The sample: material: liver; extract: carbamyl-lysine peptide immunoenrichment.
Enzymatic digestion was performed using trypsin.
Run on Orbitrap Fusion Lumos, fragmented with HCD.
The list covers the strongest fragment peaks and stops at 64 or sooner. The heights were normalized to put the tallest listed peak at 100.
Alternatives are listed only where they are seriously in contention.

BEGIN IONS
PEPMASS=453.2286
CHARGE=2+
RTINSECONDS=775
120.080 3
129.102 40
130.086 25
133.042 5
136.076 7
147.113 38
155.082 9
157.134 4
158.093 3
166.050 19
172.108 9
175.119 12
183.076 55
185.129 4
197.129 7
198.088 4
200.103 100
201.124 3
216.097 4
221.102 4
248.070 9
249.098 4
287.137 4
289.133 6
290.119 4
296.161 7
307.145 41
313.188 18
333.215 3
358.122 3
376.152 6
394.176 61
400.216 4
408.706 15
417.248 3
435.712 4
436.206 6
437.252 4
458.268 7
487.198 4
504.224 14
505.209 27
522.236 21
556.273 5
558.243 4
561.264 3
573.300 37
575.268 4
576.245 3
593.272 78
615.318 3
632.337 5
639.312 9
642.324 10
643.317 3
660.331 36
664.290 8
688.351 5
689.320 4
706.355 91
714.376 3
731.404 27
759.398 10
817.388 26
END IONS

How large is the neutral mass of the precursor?
It comes to 904.443 Da, via (m/z − 1.00728) × 2.

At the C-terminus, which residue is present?
It is lysine (K).

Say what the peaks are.
b2 (200.103); y6 (706.355); y5 (593.272); y3 (394.176); b2-NH3 (183.076); y2 (307.145); y1-H2O (129.102); y1 (147.113); y4-NH3 (505.209); y7-NH3 (817.388); y1-NH3 (130.086); y4 (522.236); b3 (313.188); y7-H2O²⁺ (408.706); y4-H2O (504.224); int SC[+57.0215] (248.070); a2 (172.108); b3-NH3 (296.161); y2-H2O (289.133); Imm-C(cam) (133.042); y6-H2O (688.351); int LAQS (400.216); int LA (185.129); int QS (216.097); int LA-CO (157.134); y2-NH3 (290.119); int QS-H2O (198.088); int AQS (287.137); y5-NH3 (576.245)

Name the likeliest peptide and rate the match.
AQLAQSC[+57.0215]K
Probability: 99%
Could also be: none found